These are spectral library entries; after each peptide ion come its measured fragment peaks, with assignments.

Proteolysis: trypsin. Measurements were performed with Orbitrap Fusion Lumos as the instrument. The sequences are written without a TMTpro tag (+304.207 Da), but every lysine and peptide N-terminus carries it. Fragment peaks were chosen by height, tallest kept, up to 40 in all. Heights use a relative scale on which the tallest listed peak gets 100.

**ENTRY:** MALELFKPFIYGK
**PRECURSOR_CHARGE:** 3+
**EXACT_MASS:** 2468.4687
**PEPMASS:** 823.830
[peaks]
226.815: 23
226.831: 11
230.170: 29
305.214: 28 intact tag
388.287: 26
408.261: 8 a1
436.253: 34 b1
451.320: 19 y1
507.291: 27 b2
508.340: 41 y2
598.390: 9
620.376: 21 b3
671.403: 56 y3
707.443: 18
721.439: 75 b7^2+
730.957: 14 y7^2+
749.417: 44 b4
784.487: 17 y4
830.006: 8
843.498: 17 b9^2+
861.534: 8
862.502: 37 b5
873.487: 9
900.042: 12 b10^2+
931.551: 8 y5
981.573: 10 b11^2+
982.595: 7
1009.569: 28 b6
1026.601: 14
1028.607: 100 y6
1083.644: 7
1154.678: 11
1155.176: 23
1284.744: 11
1286.752: 19
1287.750: 19
1441.885: 7
2156.234: 12
2159.235: 14
2162.216: 8
Certainty: confident, 99%

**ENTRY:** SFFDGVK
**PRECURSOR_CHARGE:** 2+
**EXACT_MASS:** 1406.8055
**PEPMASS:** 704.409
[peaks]
226.814: 7
226.830: 7
230.170: 15
232.176: 4
233.186: 4
305.214: 10 intact tag
364.251: 4 a1
388.287: 4
392.246: 19 b1
451.320: 38 y1
452.291: 3
511.320: 6 a2
521.306: 2 b2-H2O
539.315: 15 b2
550.387: 6 y2
607.409: 56 y3
658.389: 6 a3
686.383: 14 b3
695.405: 8 precursor-H2O^2+
722.436: 16 y4
801.409: 57 b4
858.431: 19 b5
869.504: 13 y5
929.505: 12 a6
948.488: 2
957.499: 23 b6
975.511: 4
1016.574: 10 y6
1023.533: 4
1097.581: 3
1103.606: 9
1160.629: 3
1176.643: 2
1178.646: 11
1230.658: 5
1234.686: 11
1246.681: 26
1248.674: 26
1250.686: 10
1252.694: 100
Certainty: confident, 99%

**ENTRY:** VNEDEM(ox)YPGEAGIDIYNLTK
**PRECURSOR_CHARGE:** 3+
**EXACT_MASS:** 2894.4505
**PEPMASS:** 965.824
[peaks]
136.075: 18 imm. Y
155.081: 8 int(PG)
226.822: 20
230.170: 7
256.129: 8
278.113: 7 int(YN)
284.124: 36 int(PGE)
355.160: 28 int(PGEA)
357.176: 9 int(AGID)
404.283: 18 b1
412.182: 18 int(PGEAG)
446.222: 6
451.319: 51 y1
497.271: 8
518.325: 8 b2
519.739: 15
525.267: 7 int(PGEAGI)
552.367: 92 y2
622.283: 7
640.292: 41
647.368: 14 b3
665.451: 30 y3
762.393: 28 b4
779.494: 40 y4
848.465: 5
891.437: 34 b5
925.533: 7 y5-NH3
942.556: 44 y5
974.476: 18 b6-CH4SO
1038.472: 58 b6
1055.643: 8 y6
1109.541: 9
1137.534: 21 b7-CH4SO
1153.636: 6 y7-NH3
1170.665: 19 y7
1173.540: 18 a7
1183.522: 9 b7-H2O
1201.534: 100 b7
1340.766: 6 y9
1484.650: 7 b10
Certainty: confident, 99%

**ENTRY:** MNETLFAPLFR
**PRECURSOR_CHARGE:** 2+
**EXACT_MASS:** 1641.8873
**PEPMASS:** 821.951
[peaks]
175.118: 10 y1
226.822: 54
230.170: 7
305.161: 8 y2-NH3
305.215: 4 intact tag
323.225: 4
436.254: 7 b1
438.232: 4
477.055: 4
515.296: 9 y4-NH3
519.342: 4
532.324: 15 y4
533.337: 6
533.841: 9
582.363: 5
603.361: 7 y5
638.409: 4
638.906: 7
679.338: 7 b3
711.946: 3
745.434: 4
750.424: 7 y6
780.386: 10 b4
863.513: 4 y7
893.469: 11 b5
964.563: 13 y8
1040.537: 11 b6
1093.595: 3 y9
1111.582: 12 b7
1207.646: 13 y10
1338.691: 3
1413.729: 8
1470.757: 13
1481.759: 38
1483.756: 41
1485.760: 12
1487.778: 100
1515.777: 7
1516.763: 7
1565.786: 3
Certainty: confident, 99%

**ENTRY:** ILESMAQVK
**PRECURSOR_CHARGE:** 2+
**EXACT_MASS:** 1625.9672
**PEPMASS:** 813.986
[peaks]
226.815: 30
226.831: 15
230.170: 26
232.176: 5
305.214: 25 intact tag
388.289: 7
390.304: 27 a1
418.299: 70 b1
451.321: 66 y1
531.382: 29 b2
550.389: 32 y2
632.431: 6 a3
660.426: 43 b3
678.447: 28 y3
729.445: 4 b4-H2O
745.557: 4
747.458: 24 b4
749.483: 29 y4
804.987: 13 precursor-H2O^2+
850.504: 7 a5
860.489: 8 b5-H2O
878.497: 27 b5
880.523: 13 y5
921.544: 6 a6
949.536: 33 b6
966.565: 8
967.558: 29 y6
1049.600: 8 a7
1077.594: 45 b7
1096.596: 21 y7
1148.666: 4 a8
1176.665: 32 b8
1209.683: 28 y8
1322.770: 6
1397.813: 10
1454.833: 9
1465.850: 28
1467.836: 32
1469.855: 14
1471.857: 100
Certainty: fairly confident, 90%

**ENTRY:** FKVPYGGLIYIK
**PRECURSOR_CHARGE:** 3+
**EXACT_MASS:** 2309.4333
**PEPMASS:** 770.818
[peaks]
226.822: 49
229.101: 8
230.170: 16
305.215: 13 intact tag
323.225: 9
325.187: 22
388.288: 12
418.299: 10
442.796: 17 b2^2+
451.319: 23 y1
452.283: 11 b1
482.825: 34
492.330: 23 b3^2+
500.660: 13
525.372: 8
539.367: 100
564.403: 13 y2
606.282: 18
615.346: 18
644.437: 22
679.412: 10 b7^2+
686.383: 22
701.458: 83
701.958: 92
719.366: 13
727.465: 23 y3
735.949: 18 b8^2+
816.008: 18
820.414: 8
821.421: 8
840.550: 7 y4
874.529: 7
907.448: 14
1008.491: 20
1009.496: 20
1075.654: 9
1078.666: 11
1079.529: 14
1208.592: 8
1327.787: 12 y9
Certainty: confident, 99%